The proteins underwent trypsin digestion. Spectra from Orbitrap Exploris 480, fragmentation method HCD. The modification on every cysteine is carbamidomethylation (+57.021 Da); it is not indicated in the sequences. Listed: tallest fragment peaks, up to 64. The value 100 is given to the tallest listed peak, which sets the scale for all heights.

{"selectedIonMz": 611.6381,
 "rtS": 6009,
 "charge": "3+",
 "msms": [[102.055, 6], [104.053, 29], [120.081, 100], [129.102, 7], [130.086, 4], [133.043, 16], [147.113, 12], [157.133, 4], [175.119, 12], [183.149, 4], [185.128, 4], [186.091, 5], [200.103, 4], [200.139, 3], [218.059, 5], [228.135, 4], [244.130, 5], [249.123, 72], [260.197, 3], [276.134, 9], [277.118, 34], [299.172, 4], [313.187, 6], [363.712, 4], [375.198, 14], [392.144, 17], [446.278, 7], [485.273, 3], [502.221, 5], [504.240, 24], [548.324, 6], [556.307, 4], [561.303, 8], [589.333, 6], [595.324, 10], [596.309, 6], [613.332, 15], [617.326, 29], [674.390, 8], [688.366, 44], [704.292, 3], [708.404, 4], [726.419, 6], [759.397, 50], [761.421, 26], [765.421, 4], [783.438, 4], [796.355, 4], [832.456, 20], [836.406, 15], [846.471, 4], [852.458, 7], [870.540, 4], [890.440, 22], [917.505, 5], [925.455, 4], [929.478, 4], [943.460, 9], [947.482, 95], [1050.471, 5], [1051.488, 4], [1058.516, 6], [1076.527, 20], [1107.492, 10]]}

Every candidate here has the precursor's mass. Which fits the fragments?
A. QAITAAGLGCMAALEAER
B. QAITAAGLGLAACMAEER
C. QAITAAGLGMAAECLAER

A fits best. Totals of matched b and y ions: 17 for A, 11 for B and 11 for C.

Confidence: firm, 99%
Assigned peaks:
102.055 imm. E
104.053 imm. M
133.043 imm. C(cam)
175.119 y1+
200.103 b2+
228.135 int. GLG
244.130 int. TAA
299.172 int. AGLG
313.187 b3+
375.198 y3+
485.273 b5+
504.240 y4+
556.307 b6+
595.324 b7-H2O+
596.309 b7-NH3+
613.332 b7+
617.326 y5+
688.366 y6+
708.404 b8-H2O+
726.419 b8+
759.397 y7+
765.421 b9-H2O+
783.438 b9+
890.440 y8+
925.455 b10-H2O+
943.460 b10+
1050.471 y9+
1107.492 y10+
Probably co-isolated: FEDASLDWIK, charge 2, m/z 612.30; its peaks: y1+ 147.113, y2+ 260.197, b2+ 277.118, b3+ 392.144, y3+ 446.278, y4+ 561.303, y5+ 674.390, y6+ 761.421, y7+ 832.456, y8+ 947.482, y9+ 1076.527